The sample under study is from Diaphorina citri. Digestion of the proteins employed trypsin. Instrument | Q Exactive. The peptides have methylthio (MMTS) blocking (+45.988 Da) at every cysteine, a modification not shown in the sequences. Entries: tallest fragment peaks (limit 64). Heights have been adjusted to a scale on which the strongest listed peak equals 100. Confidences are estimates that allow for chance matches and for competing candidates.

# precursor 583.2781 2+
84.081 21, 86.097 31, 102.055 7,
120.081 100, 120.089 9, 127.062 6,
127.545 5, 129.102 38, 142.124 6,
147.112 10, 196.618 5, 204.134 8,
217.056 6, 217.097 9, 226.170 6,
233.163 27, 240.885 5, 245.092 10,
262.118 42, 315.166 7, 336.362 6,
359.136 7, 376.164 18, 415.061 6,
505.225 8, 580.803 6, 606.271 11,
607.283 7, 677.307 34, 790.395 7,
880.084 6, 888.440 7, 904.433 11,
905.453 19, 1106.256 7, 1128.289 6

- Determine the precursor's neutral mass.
  Neutral mass = 2 × (m/z − 1.00728) = 1164.542 Da.

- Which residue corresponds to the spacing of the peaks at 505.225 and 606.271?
  The peaks are 101.046 apart, matching threonine (T) with residue mass 101.048.

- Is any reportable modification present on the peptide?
  Modifications to report: none.

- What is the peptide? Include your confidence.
  FNNIATGDEGK - very high

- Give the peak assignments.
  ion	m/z
imm(K-NH3)	84.081
imm(L/I)	86.097
imm(E)	102.055
imm(F)	120.081
y1-H2O	129.102
y1	147.112
y2	204.134
b2-NH3	245.092
b2	262.118
y3-H2O	315.166
b3-NH3	359.136
b3	376.164
y5	505.225
y6	606.271
y7	677.307
y8	790.395
y9	904.433

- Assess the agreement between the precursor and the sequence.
  m/z (calc) = 583.2778; error = +0.5 ppm.

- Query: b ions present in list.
  b2 and b3.

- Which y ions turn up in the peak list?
  y1, y2, y5, y6, y7, y8 and y9.